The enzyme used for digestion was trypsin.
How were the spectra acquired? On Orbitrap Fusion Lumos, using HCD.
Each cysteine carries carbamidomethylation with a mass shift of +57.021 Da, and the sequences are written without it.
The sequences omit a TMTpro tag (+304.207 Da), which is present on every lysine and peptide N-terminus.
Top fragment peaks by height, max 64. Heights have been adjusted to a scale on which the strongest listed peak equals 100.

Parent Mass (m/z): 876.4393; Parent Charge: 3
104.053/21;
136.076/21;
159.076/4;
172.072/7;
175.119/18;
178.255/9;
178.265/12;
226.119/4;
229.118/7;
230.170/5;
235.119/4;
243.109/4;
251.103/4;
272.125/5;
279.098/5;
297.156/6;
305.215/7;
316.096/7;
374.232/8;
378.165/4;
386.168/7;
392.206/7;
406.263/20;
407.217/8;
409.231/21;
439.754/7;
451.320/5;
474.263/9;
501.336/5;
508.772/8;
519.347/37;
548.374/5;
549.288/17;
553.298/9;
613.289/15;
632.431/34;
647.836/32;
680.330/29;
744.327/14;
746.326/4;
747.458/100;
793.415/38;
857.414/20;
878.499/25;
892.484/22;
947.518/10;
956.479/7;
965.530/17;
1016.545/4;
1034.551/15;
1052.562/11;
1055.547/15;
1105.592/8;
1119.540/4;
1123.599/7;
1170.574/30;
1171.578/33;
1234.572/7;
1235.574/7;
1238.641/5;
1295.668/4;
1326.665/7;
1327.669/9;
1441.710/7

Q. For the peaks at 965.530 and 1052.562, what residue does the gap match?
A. Delta = 87.032; match: serine (S) (residue mass 87.032).

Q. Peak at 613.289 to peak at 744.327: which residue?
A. Observed difference: 131.038. Matching residue: methionine (M). Residue mass: 131.040.

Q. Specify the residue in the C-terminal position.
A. Residue: arginine (R).

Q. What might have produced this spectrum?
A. {"TIIDMSSANGVDYVIMGM(ox)PHR": "98%"}

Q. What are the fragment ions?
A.
- y1, 175.119
- y3, 409.231
- y5, 613.289
- y6, 744.327
- y7, 857.414
- y8, 956.479
- y9, 1119.540
- y10, 1234.572
- b1, 406.263
- b2, 519.347
- b3, 632.431
- b4, 747.458
- b5, 878.499
- b6, 965.530
- b7, 1052.562
- b8, 1123.599
- y3-NH3, 392.206
- y5-CH4SO, 549.288
- y6-CH4SO, 680.330
- y7-CH4SO, 793.415
- y8-CH4SO, 892.484
- y9-CH4SO, 1055.547
- y10-CH4SO, 1170.574
- y12-CH4SO, 1326.665
- b2-H2O, 501.336
- b6-H2O, 947.518
- b7-H2O, 1034.551
- b8-H2O, 1105.592
- internal SA, 159.076
- internal NG, 172.072
- internal ID, 229.118
- internal PH, 235.119
- internal ANG, 243.109
- internal DY-CO, 251.103
- internal GVD, 272.125
- internal DY, 279.098
- internal VDY, 378.165
- internal NGVD, 386.168
- imm. M, 104.053
- imm. Y, 136.076
- intact tag, 305.215
- y10-CH4SO 13C, 1171.578
- y10 13C, 1235.574
- y12-CH4SO 13C, 1327.669

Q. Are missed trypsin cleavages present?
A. There are none.

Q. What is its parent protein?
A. 2-oxoglutarate dehydrogenase complex component E1 (Ogdh, Q60597), residues 292 to 312.

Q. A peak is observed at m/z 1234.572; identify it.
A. The identity of the m/z 1234.572 peak is y10: the last 10 residues (DYVIMGMPHR), charge 1+.